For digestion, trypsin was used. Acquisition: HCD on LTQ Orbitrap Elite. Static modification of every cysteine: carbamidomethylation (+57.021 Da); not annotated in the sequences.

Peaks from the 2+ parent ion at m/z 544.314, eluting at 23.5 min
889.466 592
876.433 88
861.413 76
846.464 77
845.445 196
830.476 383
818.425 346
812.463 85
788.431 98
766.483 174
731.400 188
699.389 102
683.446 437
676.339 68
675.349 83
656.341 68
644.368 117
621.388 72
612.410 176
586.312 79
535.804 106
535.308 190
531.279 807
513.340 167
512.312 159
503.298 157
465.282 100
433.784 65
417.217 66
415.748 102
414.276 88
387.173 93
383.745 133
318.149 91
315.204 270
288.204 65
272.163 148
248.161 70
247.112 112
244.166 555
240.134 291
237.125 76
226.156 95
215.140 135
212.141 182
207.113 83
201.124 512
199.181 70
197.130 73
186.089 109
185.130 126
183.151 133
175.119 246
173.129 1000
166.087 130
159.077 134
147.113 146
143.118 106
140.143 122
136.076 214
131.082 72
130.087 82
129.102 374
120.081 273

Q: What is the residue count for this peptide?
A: 11 residues.

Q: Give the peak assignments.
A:
m/z 244.166: y2
m/z 683.446: y7
m/z 830.476: y8
m/z 129.102: y1-H2O
m/z 240.134: b3-H2O
m/z 315.204: y3
m/z 535.308: precursor-H2O²⁺
m/z 612.410: y6
m/z 766.483: y8-CH4SO
m/z 513.340: y5
m/z 512.312: precursor-CH4SO²⁺
m/z 147.113: y1
m/z 159.077: b2
m/z 383.745: y8-CH4SO²⁺
m/z 535.804: precursor-NH3²⁺
m/z 415.748: y8²⁺
m/z 465.282: y9²⁺
m/z 226.156: y2-H2O
m/z 387.173: b4-H2O
m/z 318.149: internal VM(+15.99)A
m/z 414.276: y4
m/z 130.087: y1-NH3
m/z 131.082: a2
m/z 656.341: b7-H2O
m/z 417.217: internal VM(+15.99)AV

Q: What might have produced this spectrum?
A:
1. GTVM(+15.99)AVVVAPK: very high